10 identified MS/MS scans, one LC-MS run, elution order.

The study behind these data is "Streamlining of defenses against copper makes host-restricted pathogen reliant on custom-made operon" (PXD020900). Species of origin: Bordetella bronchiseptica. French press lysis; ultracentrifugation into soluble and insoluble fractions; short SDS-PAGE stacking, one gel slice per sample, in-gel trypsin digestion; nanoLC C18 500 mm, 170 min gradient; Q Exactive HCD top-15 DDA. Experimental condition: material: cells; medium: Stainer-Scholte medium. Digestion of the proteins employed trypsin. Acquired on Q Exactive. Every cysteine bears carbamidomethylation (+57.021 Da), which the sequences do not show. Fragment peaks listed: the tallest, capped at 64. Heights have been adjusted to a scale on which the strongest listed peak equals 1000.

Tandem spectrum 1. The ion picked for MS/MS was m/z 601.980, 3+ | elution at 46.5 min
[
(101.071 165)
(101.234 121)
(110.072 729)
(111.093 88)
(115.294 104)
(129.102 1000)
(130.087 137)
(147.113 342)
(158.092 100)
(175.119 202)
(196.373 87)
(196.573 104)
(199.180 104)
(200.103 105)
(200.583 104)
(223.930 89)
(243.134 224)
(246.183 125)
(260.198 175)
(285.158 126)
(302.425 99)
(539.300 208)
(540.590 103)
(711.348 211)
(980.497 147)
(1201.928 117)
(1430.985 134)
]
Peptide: KGATSEHIAYDAKGDLK (90%)
Chemical formula: C78H126N22O27
Monoisotopic mass: 1802.9163 Da
Explained intensity: 52%
Peak annotations:
[
(101.071 165) "?"
(101.234 121) "?"
(110.072 729) "immonium H"
(111.093 88) "?"
(115.294 104) "?"
(129.102 1000) "y_1-H2O"
(130.087 137) "y_1-NH3"
(147.113 342) "y_1"
(158.092 100) "?"
(175.119 202) "?"
(196.373 87) "?"
(196.573 104) "?"
(199.180 104) "?"
(200.103 105) "?"
(200.583 104) "?"
(223.930 89) "?"
(243.134 224) "?"
(246.183 125) "?"
(260.198 175) "y_2"
(285.158 126) "?"
(302.425 99) "?"
(539.300 208) "?"
(540.590 103) "?"
(711.348 211) "b_7"
(980.497 147) "y_9"
(1201.928 117) "?"
(1430.985 134) "?"
]

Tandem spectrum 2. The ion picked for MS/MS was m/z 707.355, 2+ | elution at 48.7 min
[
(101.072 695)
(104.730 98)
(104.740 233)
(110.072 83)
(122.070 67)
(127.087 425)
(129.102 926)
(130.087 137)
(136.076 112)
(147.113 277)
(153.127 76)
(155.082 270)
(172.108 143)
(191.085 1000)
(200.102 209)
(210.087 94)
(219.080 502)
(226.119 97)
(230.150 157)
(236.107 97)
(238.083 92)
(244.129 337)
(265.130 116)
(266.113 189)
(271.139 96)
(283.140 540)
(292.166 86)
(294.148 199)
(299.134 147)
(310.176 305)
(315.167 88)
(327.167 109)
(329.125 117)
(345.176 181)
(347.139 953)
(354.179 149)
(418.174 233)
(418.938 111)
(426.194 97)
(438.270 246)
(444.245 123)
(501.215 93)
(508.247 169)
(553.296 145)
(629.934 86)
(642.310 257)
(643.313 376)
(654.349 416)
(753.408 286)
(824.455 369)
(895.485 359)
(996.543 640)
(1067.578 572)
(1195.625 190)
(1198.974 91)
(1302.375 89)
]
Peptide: M(+15.99)AQATAAVTDKYK (99%)
Chemical formula: C60H100N16O21S
Monoisotopic mass: 1412.6970 Da
Explained intensity: 76%
Peak annotations:
[
(101.072 695) "immonium Q"
(104.730 98) "?"
(104.740 233) "?"
(110.072 83) "?"
(122.070 67) "?"
(127.087 425) "?"
(129.102 926) "y_1-H2O"
(130.087 137) "y_1-NH3"
(136.076 112) "immonium Y"
(147.113 277) "y_1"
(153.127 76) "?"
(155.082 270) "b_2-CH4SO"
(172.108 143) "AQ-CO internal"
(191.085 1000) "a_2"
(200.102 209) "AQ internal"
(210.087 94) "?"
(219.080 502) "b_2"
(226.119 97) "?"
(230.150 157) "?"
(236.107 97) "?"
(238.083 92) "?"
(244.129 337) "DK internal"
(265.130 116) "?"
(266.113 189) "?"
(271.139 96) "AQA internal"
(283.140 540) "b_3-CH4SO"
(292.166 86) "y_2-H2O"
(294.148 199) "?"
(299.134 147) "?"
(310.176 305) "y_2"
(315.167 88) "ATAA internal"
(327.167 109) "TDK-H2O internal"
(329.125 117) "b_3-H2O"
(345.176 181) "TDK internal"
(347.139 953) "b_3"
(354.179 149) "b_4-CH4SO"
(418.174 233) "b_4"
(418.938 111) "?"
(426.194 97) "?"
(438.270 246) "y_3"
(444.245 123) "VTDK internal"
(501.215 93) "b_5-H2O"
(508.247 169) "?"
(553.296 145) "y_4"
(629.934 86) "?"
(642.310 257) "?"
(643.313 376) "?"
(654.349 416) "y_5"
(753.408 286) "y_6"
(824.455 369) "y_7"
(895.485 359) "y_8"
(996.543 640) "y_9"
(1067.578 572) "y_10"
(1195.625 190) "y_11"
(1198.974 91) "?"
(1302.375 89) "?"
]

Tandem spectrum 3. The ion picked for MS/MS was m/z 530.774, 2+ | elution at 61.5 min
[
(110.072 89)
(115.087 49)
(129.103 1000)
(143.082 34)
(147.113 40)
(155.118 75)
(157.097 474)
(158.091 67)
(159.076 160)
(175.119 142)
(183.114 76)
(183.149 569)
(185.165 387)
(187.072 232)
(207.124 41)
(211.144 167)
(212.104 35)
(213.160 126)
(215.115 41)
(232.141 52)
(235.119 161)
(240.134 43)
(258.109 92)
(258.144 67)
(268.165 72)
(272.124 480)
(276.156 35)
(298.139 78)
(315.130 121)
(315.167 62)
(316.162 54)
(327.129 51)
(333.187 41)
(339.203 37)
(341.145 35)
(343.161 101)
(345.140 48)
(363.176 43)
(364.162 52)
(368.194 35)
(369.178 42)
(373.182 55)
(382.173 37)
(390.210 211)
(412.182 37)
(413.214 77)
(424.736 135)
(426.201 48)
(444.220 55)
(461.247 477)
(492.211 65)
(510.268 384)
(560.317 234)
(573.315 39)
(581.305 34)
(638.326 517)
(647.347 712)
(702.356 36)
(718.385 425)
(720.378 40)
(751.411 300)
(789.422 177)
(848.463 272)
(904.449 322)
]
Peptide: GVDAASVAGTGR (99%)
Chemical formula: C42H73N15O17
Monoisotopic mass: 1059.5309 Da
Explained intensity: 57%
Peak annotations:
[
(110.072 89) "?"
(115.087 49) "AA-CO internal"
(129.103 1000) "a_2"
(143.082 34) "AA internal"
(147.113 40) "?"
(155.118 75) "?"
(157.097 474) "b_2"
(158.091 67) "y_1-NH3"
(159.076 160) "AS internal"
(175.119 142) "y_1"
(183.114 76) "?"
(183.149 569) "?"
(185.165 387) "?"
(187.072 232) "DA internal"
(207.124 41) "?"
(211.144 167) "?"
(212.104 35) "?"
(213.160 126) "?"
(215.115 41) "y_2-NH3"
(232.141 52) "y_2"
(235.119 161) "?"
(240.134 43) "ASV-H2O internal"
(258.109 92) "DAA internal"
(258.144 67) "ASV internal"
(268.165 72) "?"
(272.124 480) "b_3"
(276.156 35) "?"
(298.139 78) "?"
(315.130 121) "?"
(315.167 62) "a_4"
(316.162 54) "y_3-NH3"
(327.129 51) "?"
(333.187 41) "y_3"
(339.203 37) "?"
(341.145 35) "?"
(343.161 101) "b_4"
(345.140 48) "DAAS internal"
(363.176 43) "?"
(364.162 52) "?"
(368.194 35) "?"
(369.178 42) "?"
(373.182 55) "y_4-NH3"
(382.173 37) "?"
(390.210 211) "y_4"
(412.182 37) "?"
(413.214 77) "?"
(424.736 135) "?"
(426.201 48) "?"
(444.220 55) "y_5-NH3"
(461.247 477) "y_5"
(492.211 65) "?"
(510.268 384) "?"
(560.317 234) "y_6"
(573.315 39) "?"
(581.305 34) "?"
(638.326 517) "?"
(647.347 712) "y_7"
(702.356 36) "?"
(718.385 425) "y_8"
(720.378 40) "?"
(751.411 300) "?"
(789.422 177) "y_9"
(848.463 272) "?"
(904.449 322) "y_10"
]
Looks chimeric with: IVPLGAPHEK/2 at m/z 530.81, with y_1 147.113, b_2 213.160, y_2 276.156, y_3 413.214, y_4 510.268, y_5 581.305, y_6 638.326, y_7 751.411, y_8 848.463

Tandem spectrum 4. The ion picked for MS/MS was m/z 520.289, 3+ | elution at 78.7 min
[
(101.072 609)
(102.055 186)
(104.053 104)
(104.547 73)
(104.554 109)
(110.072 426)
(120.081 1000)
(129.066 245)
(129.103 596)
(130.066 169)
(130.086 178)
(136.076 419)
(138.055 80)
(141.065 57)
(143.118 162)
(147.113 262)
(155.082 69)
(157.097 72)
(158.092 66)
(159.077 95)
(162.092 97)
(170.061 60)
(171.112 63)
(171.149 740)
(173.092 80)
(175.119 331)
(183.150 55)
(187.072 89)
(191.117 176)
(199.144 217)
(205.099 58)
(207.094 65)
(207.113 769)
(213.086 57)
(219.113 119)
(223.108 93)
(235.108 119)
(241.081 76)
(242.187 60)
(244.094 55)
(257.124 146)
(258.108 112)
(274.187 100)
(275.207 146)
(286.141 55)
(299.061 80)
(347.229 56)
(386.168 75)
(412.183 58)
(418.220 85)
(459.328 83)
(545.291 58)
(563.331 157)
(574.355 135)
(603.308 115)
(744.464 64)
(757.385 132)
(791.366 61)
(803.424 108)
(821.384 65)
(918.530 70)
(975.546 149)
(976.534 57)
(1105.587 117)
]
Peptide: VVGAQEGSSAVDAIKK (90%)
Chemical formula: C66H115N19O24
Monoisotopic mass: 1557.8362 Da
Explained intensity: 32%
Peak annotations:
[
(101.072 609) "immonium Q"
(102.055 186) "immonium E"
(104.053 104) "?"
(104.547 73) "?"
(104.554 109) "?"
(110.072 426) "?"
(120.081 1000) "?"
(129.066 245) "?"
(129.103 596) "y_1-H2O"
(130.066 169) "?"
(130.086 178) "y_1-NH3"
(136.076 419) "?"
(138.055 80) "?"
(141.065 57) "?"
(143.118 162) "?"
(147.113 262) "y_1"
(155.082 69) "?"
(157.097 72) "?"
(158.092 66) "?"
(159.077 95) "?"
(162.092 97) "?"
(170.061 60) "?"
(171.112 63) "?"
(171.149 740) "a_2"
(173.092 80) "?"
(175.119 331) "?"
(183.150 55) "?"
(187.072 89) "?"
(191.117 176) "?"
(199.144 217) "b_2"
(205.099 58) "?"
(207.094 65) "?"
(207.113 769) "?"
(213.086 57) "?"
(219.113 119) "?"
(223.108 93) "?"
(235.108 119) "?"
(241.081 76) "?"
(242.187 60) "?"
(244.094 55) "?"
(257.124 146) "?"
(258.108 112) "?"
(274.187 100) "?"
(275.207 146) "y_2"
(286.141 55) "?"
(299.061 80) "?"
(347.229 56) "?"
(386.168 75) "?"
(412.183 58) "?"
(418.220 85) "?"
(459.328 83) "y_4"
(545.291 58) "?"
(563.331 157) "?"
(574.355 135) "y_5"
(603.308 115) "?"
(744.464 64) "y_7"
(757.385 132) "?"
(791.366 61) "?"
(803.424 108) "?"
(821.384 65) "?"
(918.530 70) "y_9"
(975.546 149) "y_10"
(976.534 57) "?"
(1105.587 117) "?"
]

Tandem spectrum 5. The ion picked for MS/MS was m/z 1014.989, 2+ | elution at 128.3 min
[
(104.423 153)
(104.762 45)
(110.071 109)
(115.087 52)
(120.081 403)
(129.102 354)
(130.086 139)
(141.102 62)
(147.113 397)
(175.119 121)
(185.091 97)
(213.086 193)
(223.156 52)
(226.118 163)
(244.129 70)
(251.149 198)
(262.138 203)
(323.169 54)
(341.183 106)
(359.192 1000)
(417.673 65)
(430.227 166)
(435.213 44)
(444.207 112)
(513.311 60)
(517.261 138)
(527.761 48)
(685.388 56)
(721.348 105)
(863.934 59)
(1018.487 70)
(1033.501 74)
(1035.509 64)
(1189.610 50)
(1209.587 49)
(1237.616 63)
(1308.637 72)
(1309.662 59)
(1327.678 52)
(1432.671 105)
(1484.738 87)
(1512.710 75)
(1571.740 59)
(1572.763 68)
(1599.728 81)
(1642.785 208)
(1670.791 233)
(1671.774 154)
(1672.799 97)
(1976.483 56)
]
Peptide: RGTVVCGTTTGFAGFSAPDK (90%)
Chemical formula: C87H137N25O29S
Monoisotopic mass: 2027.9735 Da
Explained intensity: 64%
Peak annotations:
[
(104.423 153) "?"
(104.762 45) "?"
(110.071 109) "?"
(115.087 52) "?"
(120.081 403) "immonium F"
(129.102 354) "y_1-H2O"
(130.086 139) "y_1-NH3"
(141.102 62) "?"
(147.113 397) "y_1"
(175.119 121) "?"
(185.091 97) "PD-CO internal"
(213.086 193) "PD internal"
(223.156 52) "?"
(226.118 163) "?"
(244.129 70) "y_2-H2O"
(251.149 198) "?"
(262.138 203) "y_2"
(323.169 54) "?"
(341.183 106) "y_3-H2O"
(359.192 1000) "y_3"
(417.673 65) "?"
(430.227 166) "y_4"
(435.213 44) "?"
(444.207 112) "?"
(513.311 60) "b_5"
(517.261 138) "y_5"
(527.761 48) "?"
(685.388 56) "?"
(721.348 105) "y_7"
(863.934 59) "?"
(1018.487 70) "?"
(1033.501 74) "b_10"
(1035.509 64) "?"
(1189.610 50) "?"
(1209.587 49) "?"
(1237.616 63) "b_12"
(1308.637 72) "b_13"
(1309.662 59) "?"
(1327.678 52) "?"
(1432.671 105) "?"
(1484.738 87) "?"
(1512.710 75) "b_15"
(1571.740 59) "?"
(1572.763 68) "?"
(1599.728 81) "b_16"
(1642.785 208) "a_17"
(1670.791 233) "b_17"
(1671.774 154) "?"
(1672.799 97) "?"
(1976.483 56) "?"
]

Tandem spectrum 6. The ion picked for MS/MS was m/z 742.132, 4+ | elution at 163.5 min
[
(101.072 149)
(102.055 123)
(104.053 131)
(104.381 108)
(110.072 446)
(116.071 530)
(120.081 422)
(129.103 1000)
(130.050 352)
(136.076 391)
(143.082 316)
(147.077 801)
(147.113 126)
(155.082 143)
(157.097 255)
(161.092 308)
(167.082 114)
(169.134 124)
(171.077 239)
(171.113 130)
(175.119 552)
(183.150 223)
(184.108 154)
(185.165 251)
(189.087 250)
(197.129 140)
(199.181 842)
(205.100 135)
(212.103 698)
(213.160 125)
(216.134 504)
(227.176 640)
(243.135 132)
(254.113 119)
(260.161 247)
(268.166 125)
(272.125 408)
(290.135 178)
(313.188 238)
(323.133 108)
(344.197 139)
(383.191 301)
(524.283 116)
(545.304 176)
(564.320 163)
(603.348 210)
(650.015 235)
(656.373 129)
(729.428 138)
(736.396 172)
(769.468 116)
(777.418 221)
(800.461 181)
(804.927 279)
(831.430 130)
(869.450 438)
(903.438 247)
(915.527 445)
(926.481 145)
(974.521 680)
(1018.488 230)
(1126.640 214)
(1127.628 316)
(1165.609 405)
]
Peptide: STTMSKPGLDPIEHASRDEIAALQLER (90%)
Chemical formula: C125H209N37O44S
Monoisotopic mass: 2964.4975 Da
Explained intensity: 36%
Peak annotations:
[
(101.072 149) "immonium Q"
(102.055 123) "immonium E"
(104.053 131) "immonium M"
(104.381 108) "?"
(110.072 446) "immonium H"
(116.071 530) "?"
(120.081 422) "?"
(129.103 1000) "?"
(130.050 352) "?"
(136.076 391) "?"
(143.082 316) "?"
(147.077 801) "?"
(147.113 126) "?"
(155.082 143) "?"
(157.097 255) "?"
(161.092 308) "a_2"
(167.082 114) "?"
(169.134 124) "?"
(171.077 239) "b_2-H2O"
(171.113 130) "?"
(175.119 552) "y_1"
(183.150 223) "?"
(184.108 154) "?"
(185.165 251) "?"
(189.087 250) "b_2"
(197.129 140) "?"
(199.181 842) "?"
(205.100 135) "?"
(212.103 698) "?"
(213.160 125) "?"
(216.134 504) "?"
(227.176 640) "?"
(243.135 132) "?"
(254.113 119) "?"
(260.161 247) "?"
(268.166 125) "PGL internal"
(272.125 408) "b_3-H2O"
(290.135 178) "b_3"
(313.188 238) "SKP internal"
(323.133 108) "?"
(344.197 139) "?"
(383.191 301) "PGLD internal"
(524.283 116) "?"
(545.304 176) "y_4"
(564.320 163) "?"
(603.348 210) "?"
(650.015 235) "y_17+++"
(656.373 129) "?"
(729.428 138) "y_6"
(736.396 172) "y_13++"
(769.468 116) "?"
(777.418 221) "?"
(800.461 181) "y_7"
(804.927 279) "y_14++"
(831.430 130) "?"
(869.450 438) "y_15++"
(903.438 247) "?"
(915.527 445) "?"
(926.481 145) "y_25+++"
(974.521 680) "y_17++"
(1018.488 230) "b_10"
(1126.640 214) "?"
(1127.628 316) "?"
(1165.609 405) "y_21++"
]

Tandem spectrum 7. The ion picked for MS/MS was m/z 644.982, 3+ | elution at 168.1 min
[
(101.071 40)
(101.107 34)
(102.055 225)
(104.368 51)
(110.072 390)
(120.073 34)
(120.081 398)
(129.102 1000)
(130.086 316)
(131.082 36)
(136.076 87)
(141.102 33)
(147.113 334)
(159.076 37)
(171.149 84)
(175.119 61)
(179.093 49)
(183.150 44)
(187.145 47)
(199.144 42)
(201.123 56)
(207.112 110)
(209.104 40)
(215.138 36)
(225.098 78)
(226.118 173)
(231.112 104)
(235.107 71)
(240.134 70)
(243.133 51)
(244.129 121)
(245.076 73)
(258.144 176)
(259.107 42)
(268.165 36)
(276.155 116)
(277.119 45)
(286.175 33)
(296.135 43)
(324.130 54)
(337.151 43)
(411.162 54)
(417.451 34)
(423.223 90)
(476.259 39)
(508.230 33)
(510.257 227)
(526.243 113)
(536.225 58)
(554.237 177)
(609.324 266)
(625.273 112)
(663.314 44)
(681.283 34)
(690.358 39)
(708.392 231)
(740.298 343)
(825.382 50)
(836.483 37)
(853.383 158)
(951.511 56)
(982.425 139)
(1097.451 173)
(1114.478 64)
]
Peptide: (-17.03)-QFASHADLEDKVVSFEK (99%)
Chemical formula: C87H129N21O29
Monoisotopic mass: 1931.9265 Da
Explained intensity: 87%
Peak annotations:
[
(101.071 40) "immonium Q"
(101.107 34) "immonium K"
(102.055 225) "immonium E"
(104.368 51) "?"
(110.072 390) "immonium H"
(120.073 34) "?"
(120.081 398) "immonium F"
(129.102 1000) "y_1-H2O"
(130.086 316) "y_1-NH3"
(131.082 36) "AS-CO internal"
(136.076 87) "?"
(141.102 33) "?"
(147.113 334) "y_1"
(159.076 37) "AS internal"
(171.149 84) "VV-CO internal"
(175.119 61) "?"
(179.093 49) "?"
(183.150 44) "?"
(187.145 47) "?"
(199.144 42) "VV internal"
(201.123 56) "?"
(207.112 110) "SF-CO internal"
(209.104 40) "HA internal"
(215.138 36) "LE-CO internal"
(225.098 78) "SH internal"
(226.118 173) "?"
(231.112 104) "a_2"
(235.107 71) "SF internal"
(240.134 70) "?"
(243.133 51) "LE internal"
(244.129 121) "DK internal"
(245.076 73) "ED internal"
(258.144 176) "y_2-H2O"
(259.107 42) "b_2"
(268.165 36) "VVS-H2O internal"
(276.155 116) "y_2"
(277.119 45) "FE internal"
(286.175 33) "VVS internal"
(296.135 43) "ASH internal"
(324.130 54) "HAD internal"
(337.151 43) "?"
(411.162 54) "SHAD internal"
(417.451 34) "?"
(423.223 90) "y_3"
(476.259 39) "y_8++"
(508.230 33) "?"
(510.257 227) "y_4"
(526.243 113) "a_5"
(536.225 58) "b_5-H2O"
(554.237 177) "b_5"
(609.324 266) "y_5"
(625.273 112) "b_6"
(663.314 44) "?"
(681.283 34) "?"
(690.358 39) "y_12++"
(708.392 231) "y_6"
(740.298 343) "b_7"
(825.382 50) "?"
(836.483 37) "y_7"
(853.383 158) "b_8"
(951.511 56) "y_8"
(982.425 139) "b_9"
(1097.451 173) "b_10"
(1114.478 64) "?"
]

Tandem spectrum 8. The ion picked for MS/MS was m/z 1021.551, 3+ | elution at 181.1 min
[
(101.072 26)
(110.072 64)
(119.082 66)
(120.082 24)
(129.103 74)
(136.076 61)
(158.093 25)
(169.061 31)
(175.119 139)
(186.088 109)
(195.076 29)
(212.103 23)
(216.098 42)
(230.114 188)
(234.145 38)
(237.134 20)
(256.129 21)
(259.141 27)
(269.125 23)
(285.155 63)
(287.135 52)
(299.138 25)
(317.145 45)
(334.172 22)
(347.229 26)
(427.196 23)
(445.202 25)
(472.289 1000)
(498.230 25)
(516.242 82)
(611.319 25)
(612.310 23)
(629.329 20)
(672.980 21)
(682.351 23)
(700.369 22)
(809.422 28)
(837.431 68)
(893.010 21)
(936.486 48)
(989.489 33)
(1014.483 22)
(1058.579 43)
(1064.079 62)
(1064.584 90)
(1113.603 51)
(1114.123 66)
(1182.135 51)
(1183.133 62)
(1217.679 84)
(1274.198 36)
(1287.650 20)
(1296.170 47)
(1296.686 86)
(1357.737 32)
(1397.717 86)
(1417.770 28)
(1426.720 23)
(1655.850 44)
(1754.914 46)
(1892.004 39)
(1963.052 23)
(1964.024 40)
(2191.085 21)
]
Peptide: TQSQALAHVQTIAAERPGQYVLLDPVTR (90%)
Chemical formula: C134H220N40O42
Monoisotopic mass: 3061.6309 Da
Explained intensity: 74%
Peak annotations:
[
(101.072 26) "immonium Q"
(110.072 64) "immonium H"
(119.082 66) "?"
(120.082 24) "?"
(129.103 74) "?"
(136.076 61) "immonium Y"
(158.093 25) "y_1-NH3"
(169.061 31) "?"
(175.119 139) "y_1"
(186.088 109) "GQ internal"
(195.076 29) "?"
(212.103 23) "b_2-H2O"
(216.098 42) "QS internal"
(230.114 188) "b_2"
(234.145 38) "?"
(237.134 20) "HV internal"
(256.129 21) "?"
(259.141 27) "y_2-NH3"
(269.125 23) "SQA-H2O internal"
(285.155 63) "y_5-H2O++"
(287.135 52) "SQA internal"
(299.138 25) "b_3-H2O"
(317.145 45) "b_3"
(334.172 22) "?"
(347.229 26) "?"
(427.196 23) "b_4-H2O"
(445.202 25) "b_4"
(472.289 1000) "y_4"
(498.230 25) "b_5-H2O"
(516.242 82) "b_5"
(611.319 25) "b_6-H2O"
(612.310 23) "b_6-NH3"
(629.329 20) "b_6"
(672.980 21) "?"
(682.351 23) "b_7-H2O"
(700.369 22) "b_7"
(809.422 28) "?"
(837.431 68) "b_8"
(893.010 21) "?"
(936.486 48) "b_9"
(989.489 33) "?"
(1014.483 22) "?"
(1058.579 43) "y_9-NH3"
(1064.079 62) "y_19++"
(1064.584 90) "y_19++ 13C"
(1113.603 51) "y_20++"
(1114.123 66) "?"
(1182.135 51) "b_22++"
(1183.133 62) "?"
(1217.679 84) "y_22++"
(1274.198 36) "y_23++"
(1287.650 20) "b_24-NH3++"
(1296.170 47) "b_24++"
(1296.686 86) "?"
(1357.737 32) "y_12"
(1397.717 86) "?"
(1417.770 28) "?"
(1426.720 23) "?"
(1655.850 44) "?"
(1754.914 46) "?"
(1892.004 39) "?"
(1963.052 23) "?"
(1964.024 40) "?"
(2191.085 21) "?"
]

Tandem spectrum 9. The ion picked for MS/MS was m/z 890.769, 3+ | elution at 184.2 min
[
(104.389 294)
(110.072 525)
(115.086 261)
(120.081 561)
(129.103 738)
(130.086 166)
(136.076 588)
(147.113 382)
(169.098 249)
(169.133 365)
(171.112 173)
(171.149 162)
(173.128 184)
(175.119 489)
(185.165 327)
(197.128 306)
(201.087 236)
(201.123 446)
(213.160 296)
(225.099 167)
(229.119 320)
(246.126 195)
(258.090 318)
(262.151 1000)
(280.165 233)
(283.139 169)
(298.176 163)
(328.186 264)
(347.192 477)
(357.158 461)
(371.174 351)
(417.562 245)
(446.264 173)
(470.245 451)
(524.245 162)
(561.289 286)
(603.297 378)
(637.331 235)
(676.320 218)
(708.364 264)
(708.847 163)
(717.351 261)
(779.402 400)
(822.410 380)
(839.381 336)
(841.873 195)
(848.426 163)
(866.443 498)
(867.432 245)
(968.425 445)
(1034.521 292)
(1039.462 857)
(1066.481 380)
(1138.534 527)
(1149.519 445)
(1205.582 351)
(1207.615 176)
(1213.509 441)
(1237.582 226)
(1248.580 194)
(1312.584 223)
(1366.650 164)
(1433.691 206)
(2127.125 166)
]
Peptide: LSDALHAASPANGVEVVAEYDDVAEK (98%)
Chemical formula: C115H180N30O43
Monoisotopic mass: 2669.2821 Da
Explained intensity: 54%
Peak annotations:
[
(104.389 294) "?"
(110.072 525) "immonium H"
(115.086 261) "?"
(120.081 561) "?"
(129.103 738) "y_1-H2O"
(130.086 166) "y_1-NH3"
(136.076 588) "immonium Y"
(147.113 382) "y_1"
(169.098 249) "PA internal"
(169.133 365) "?"
(171.112 173) "VA internal"
(171.149 162) "?"
(173.128 184) "a_2"
(175.119 489) "?"
(185.165 327) "?"
(197.128 306) "?"
(201.087 236) "AE internal"
(201.123 446) "b_2"
(213.160 296) "?"
(225.099 167) "?"
(229.119 320) "VE internal"
(246.126 195) "?"
(258.090 318) "?"
(262.151 1000) "?"
(280.165 233) "?"
(283.139 169) "PAN internal"
(298.176 163) "?"
(328.186 264) "VEV internal"
(347.192 477) "y_3"
(357.158 461) "?"
(371.174 351) "?"
(417.562 245) "?"
(446.264 173) "y_4"
(470.245 451) "?"
(524.245 162) "?"
(561.289 286) "y_5"
(603.297 378) "b_13++"
(637.331 235) "b_6"
(676.320 218) "y_6"
(708.364 264) "b_7"
(708.847 163) "b_15-NH3++"
(717.351 261) "b_15++"
(779.402 400) "b_8"
(822.410 380) "?"
(839.381 336) "y_7"
(841.873 195) "?"
(848.426 163) "b_9-H2O"
(866.443 498) "b_9"
(867.432 245) "?"
(968.425 445) "y_8"
(1034.521 292) "b_11"
(1039.462 857) "y_9"
(1066.481 380) "?"
(1138.534 527) "y_10"
(1149.519 445) "?"
(1205.582 351) "b_13"
(1207.615 176) "?"
(1213.509 441) "?"
(1237.582 226) "y_11"
(1248.580 194) "?"
(1312.584 223) "?"
(1366.650 164) "y_12"
(1433.691 206) "b_15"
(2127.125 166) "?"
]
Looks chimeric with: VPCLVM(+15.99)EDGGALFDSR/2 at m/z 891.41, with y_1 175.119, b_2 197.128, y_2 262.151, b_3 357.158, b_4 470.245, y_4 524.245, y_8 822.410, y_10 1066.481, y_11 1213.509, y_12 1312.584

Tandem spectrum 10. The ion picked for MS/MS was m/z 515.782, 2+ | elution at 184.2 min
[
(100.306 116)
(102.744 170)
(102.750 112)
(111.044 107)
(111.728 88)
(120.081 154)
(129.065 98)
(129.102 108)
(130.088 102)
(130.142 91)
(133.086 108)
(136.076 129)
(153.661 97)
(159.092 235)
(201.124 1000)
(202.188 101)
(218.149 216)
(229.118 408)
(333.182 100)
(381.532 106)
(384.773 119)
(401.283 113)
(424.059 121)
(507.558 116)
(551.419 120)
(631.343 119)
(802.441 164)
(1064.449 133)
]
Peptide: DLALWVDAK (90%)
Chemical formula: C48H75N11O14
Monoisotopic mass: 1029.5495 Da
Explained intensity: 50%
Peak annotations:
[
(100.306 116) "?"
(102.744 170) "?"
(102.750 112) "?"
(111.044 107) "?"
(111.728 88) "?"
(120.081 154) "?"
(129.065 98) "?"
(129.102 108) "y_1-H2O"
(130.088 102) "y_1-NH3"
(130.142 91) "?"
(133.086 108) "?"
(136.076 129) "?"
(153.661 97) "?"
(159.092 235) "immonium W"
(201.124 1000) "a_2"
(202.188 101) "?"
(218.149 216) "y_2"
(229.118 408) "b_2"
(333.182 100) "y_3"
(381.532 106) "?"
(384.773 119) "?"
(401.283 113) "?"
(424.059 121) "?"
(507.558 116) "?"
(551.419 120) "?"
(631.343 119) "?"
(802.441 164) "y_7"
(1064.449 133) "?"
]